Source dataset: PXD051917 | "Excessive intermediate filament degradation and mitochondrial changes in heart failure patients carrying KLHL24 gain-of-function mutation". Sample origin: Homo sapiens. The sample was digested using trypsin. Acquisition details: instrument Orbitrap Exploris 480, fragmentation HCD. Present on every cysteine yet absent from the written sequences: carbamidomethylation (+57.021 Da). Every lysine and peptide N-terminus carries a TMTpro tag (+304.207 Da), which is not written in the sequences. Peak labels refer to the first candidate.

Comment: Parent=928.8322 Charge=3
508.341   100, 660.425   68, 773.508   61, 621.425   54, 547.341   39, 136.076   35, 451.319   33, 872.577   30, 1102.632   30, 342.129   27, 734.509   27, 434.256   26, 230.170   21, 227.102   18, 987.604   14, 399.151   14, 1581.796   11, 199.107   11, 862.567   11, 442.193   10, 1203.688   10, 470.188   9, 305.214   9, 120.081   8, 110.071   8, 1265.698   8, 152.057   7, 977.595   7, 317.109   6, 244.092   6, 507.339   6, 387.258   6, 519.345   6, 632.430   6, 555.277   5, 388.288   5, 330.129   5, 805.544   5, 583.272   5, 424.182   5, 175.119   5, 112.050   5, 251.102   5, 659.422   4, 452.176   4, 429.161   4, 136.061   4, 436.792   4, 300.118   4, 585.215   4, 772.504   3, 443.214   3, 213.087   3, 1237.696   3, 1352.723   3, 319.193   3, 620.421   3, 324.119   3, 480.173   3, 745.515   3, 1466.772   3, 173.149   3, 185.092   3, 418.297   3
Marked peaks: 451.319 y_1 +K, 508.341 y_2 +G, 621.425 y_3 +L, 734.509 y_4 +L, 805.544 y_5 +A, 862.567 y_6 +G, 977.595 y_7 +D, 1203.688 y_9 +PE, 434.256 b_1 +E, 547.341 b_2 +I, 660.425 b_3 +I, 773.508 b_4 +L, 872.577 b_5 +V, 987.604 b_6 +D, 1102.632 b_7 +D, 1265.698 b_8 +Y, 1352.723 b_9 +S, 1466.772 b_10 +N, 1581.796 b_11 +D, 519.345 a_2, 632.430 a_3, 745.515 a_4, 1237.696 a_8, 185.092 int DP-CO, 199.107 int PE-CO, 213.087 int DP, 227.102 int PE, 244.092 int DGA, 251.102 int YS, 317.109 int SND, 324.119 int DPE-H2O, 330.129 int VDD, 342.129 int DPE, 399.151 int PEDG, 443.214 int LVDD, 470.188 int PEDGA, 480.173 int DYSN, 583.272 int PEDGAL, 136.076 immonium Y, 305.214 intact tag
First choice: EIILVDDYSNDPEDGALLGK [99%]
Mods: only the fixed ones; Intensity explained: 84%; Bond coverage: 18 of 19; Protein match: Polypeptide N-acetylgalactosaminyltransferase 2 (GALNT2, Q10471); Residues: 170-189